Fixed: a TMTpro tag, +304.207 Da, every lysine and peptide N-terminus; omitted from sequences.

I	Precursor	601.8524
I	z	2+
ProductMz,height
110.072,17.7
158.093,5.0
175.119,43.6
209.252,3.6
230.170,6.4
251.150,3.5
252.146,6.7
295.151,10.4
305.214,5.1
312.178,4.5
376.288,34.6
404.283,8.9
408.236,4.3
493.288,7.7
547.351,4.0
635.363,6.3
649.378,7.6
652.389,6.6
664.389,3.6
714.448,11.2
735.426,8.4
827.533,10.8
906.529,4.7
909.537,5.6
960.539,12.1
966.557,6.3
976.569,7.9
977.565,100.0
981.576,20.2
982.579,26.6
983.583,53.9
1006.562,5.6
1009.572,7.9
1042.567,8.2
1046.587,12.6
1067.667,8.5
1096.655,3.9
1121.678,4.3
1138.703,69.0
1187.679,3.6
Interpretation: VM(ox)NILHR
ID confidence: 0.99
Chemical formula: C46[13C]7H92N14[15N]2O13S; Monoisotopic mass: 1201.6926 Da; Error: -2.0 ppm; Intensity explained: 31%; Bonds covered: 4 of 6; Organism: Homo sapiens; Measured neutral mass: 1201.690 Da
Assigned peaks:
110.072 imm H
158.093 y1-NH3
175.119 y1
295.151 y2-NH3
305.214 intact tag
312.178 y2
376.288 a1
404.283 b1
408.236 y3-NH3
635.363 y5-NH3
652.389 y5
714.448 b4-CH4SO
735.426 y6-CH4SO
827.533 b5-CH4SO

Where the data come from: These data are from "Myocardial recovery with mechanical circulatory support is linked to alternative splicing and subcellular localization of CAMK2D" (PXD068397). Material from Homo sapiens was analysed. Enzyme used for proteolysis: trypsin. The experiment used Q Exactive HF-X as its mass spectrometer. Fragments with a clear isotope pattern were recalculated as singly charged ions.